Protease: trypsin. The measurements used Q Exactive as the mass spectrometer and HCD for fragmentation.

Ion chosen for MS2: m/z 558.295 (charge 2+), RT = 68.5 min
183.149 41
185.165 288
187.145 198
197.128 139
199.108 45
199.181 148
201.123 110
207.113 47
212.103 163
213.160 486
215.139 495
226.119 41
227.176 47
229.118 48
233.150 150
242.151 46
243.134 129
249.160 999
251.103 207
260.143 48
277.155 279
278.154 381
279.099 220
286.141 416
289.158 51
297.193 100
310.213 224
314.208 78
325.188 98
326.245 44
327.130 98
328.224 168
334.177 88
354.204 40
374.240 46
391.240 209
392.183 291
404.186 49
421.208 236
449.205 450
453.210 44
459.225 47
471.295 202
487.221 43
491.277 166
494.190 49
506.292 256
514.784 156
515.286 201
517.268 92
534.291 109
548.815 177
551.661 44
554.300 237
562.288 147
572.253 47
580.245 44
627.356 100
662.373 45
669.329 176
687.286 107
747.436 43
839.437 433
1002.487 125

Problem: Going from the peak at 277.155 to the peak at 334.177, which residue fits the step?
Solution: The residue matching the gap of 57.022 is glycine (G), residue mass 57.021.

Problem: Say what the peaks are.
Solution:
- 278.154: y_2
- 391.240: y_3
- 554.300: y_4
- 669.329: y_5
- 839.437: y_7
- 277.155: b_2
- 334.177: b_3
- 562.288: b_5
- 260.143: y_2-H2O
- 249.160: a_2
- 534.291: a_5
- 286.141: internal GID
- 392.183: internal IDY
- 449.205: internal YGID

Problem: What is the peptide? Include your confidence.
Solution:
1. LYGIDYLMK	99%

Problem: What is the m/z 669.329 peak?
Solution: m/z 669.329 is due to y_5, that is, the last 5 residues (DYLMK), charge 1+.

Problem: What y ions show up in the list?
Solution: y2, y3, y4, y5 and y7.